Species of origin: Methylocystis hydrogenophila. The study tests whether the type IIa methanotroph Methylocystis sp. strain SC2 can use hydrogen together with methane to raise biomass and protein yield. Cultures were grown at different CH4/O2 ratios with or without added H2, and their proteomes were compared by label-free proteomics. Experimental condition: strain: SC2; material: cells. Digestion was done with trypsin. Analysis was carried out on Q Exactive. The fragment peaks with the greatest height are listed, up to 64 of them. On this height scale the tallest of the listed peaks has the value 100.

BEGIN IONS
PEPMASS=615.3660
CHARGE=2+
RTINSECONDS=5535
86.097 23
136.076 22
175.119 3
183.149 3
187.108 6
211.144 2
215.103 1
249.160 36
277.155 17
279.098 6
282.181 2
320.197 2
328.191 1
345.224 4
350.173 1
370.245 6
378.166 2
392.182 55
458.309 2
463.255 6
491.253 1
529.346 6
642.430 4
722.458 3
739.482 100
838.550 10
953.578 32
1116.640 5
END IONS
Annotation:
175.119: y1
345.224: y3
458.309: y4
529.346: y5
642.430: y6
739.482: y7
370.245: y7^2
838.550: y8
953.578: y9
1116.640: y10
277.155: b2
392.182: b3
491.253: b4
722.458: y7-NH3
249.160: a2
463.255: a4
183.149: internal PI-CO
187.108: internal DV-CO
211.144: internal PI
215.103: internal DV
279.098: internal YD
282.181: internal PIA
378.166: internal YDV
86.097: immonium L/I
136.076: immonium Y
Best match: LYDVPIALGLR
Chance of being right: 0.99
Precursor error: -0.4 ppm; Backbone bonds with an ion: 9 of 10; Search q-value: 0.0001; Measured neutral mass: 1228.717 Da; Stretches of unproven order: G9-L10